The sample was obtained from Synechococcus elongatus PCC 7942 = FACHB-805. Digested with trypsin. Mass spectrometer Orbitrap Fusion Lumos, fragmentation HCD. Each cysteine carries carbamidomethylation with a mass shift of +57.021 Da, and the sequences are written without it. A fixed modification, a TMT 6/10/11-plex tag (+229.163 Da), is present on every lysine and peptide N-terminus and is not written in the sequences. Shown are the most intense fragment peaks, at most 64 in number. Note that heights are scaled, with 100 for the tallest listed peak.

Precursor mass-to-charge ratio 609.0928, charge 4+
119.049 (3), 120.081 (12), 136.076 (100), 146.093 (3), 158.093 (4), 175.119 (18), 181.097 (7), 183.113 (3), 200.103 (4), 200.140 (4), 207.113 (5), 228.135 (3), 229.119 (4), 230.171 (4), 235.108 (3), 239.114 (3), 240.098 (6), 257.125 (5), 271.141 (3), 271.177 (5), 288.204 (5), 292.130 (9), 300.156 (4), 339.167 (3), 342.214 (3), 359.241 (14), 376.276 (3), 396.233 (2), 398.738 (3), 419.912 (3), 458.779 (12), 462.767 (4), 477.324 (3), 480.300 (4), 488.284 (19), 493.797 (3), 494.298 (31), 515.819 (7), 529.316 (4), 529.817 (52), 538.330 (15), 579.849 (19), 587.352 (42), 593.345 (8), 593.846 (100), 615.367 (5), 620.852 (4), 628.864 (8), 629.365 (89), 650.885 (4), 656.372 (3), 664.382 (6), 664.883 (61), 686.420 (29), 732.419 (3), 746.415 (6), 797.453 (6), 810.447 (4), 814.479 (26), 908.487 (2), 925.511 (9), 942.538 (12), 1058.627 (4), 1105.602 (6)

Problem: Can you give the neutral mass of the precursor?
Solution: Applying (m/z − 1.00728) × 4 yields 2432.342 Da.

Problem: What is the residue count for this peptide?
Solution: 18 residues in total.

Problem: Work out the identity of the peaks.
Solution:
136.076,imm(Y)
158.093,y1-NH3
175.119,y1
200.103,int. AQ
200.140,int. QV-CO
207.113,int. AY-CO
228.135,int. QV
229.119,int. VE
230.171,intact tag
235.108,int. AY
257.125,int. QQ
271.141,int. AAQ
271.177,y2-NH3
288.204,y2
292.130,int. YQ
300.156,int. VEA
342.214,y3-NH3
359.241,y3
398.738,y7-H2O++
458.779,b4++
462.767,y8-H2O++
488.284,y4
494.298,b5++
529.817,b6++
587.352,y5
593.846,b7++
620.852,b8-NH3++
629.365,b8++
656.372,b9-NH3++
664.883,b9++
686.420,y6
746.415,b10++
797.453,y7-NH3
810.447,b11++
814.479,y7
925.511,y8-NH3
942.538,y8
1058.627,b6
1105.602,y9

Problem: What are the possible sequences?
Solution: KEAEAAQAAYQQVVEALR 99%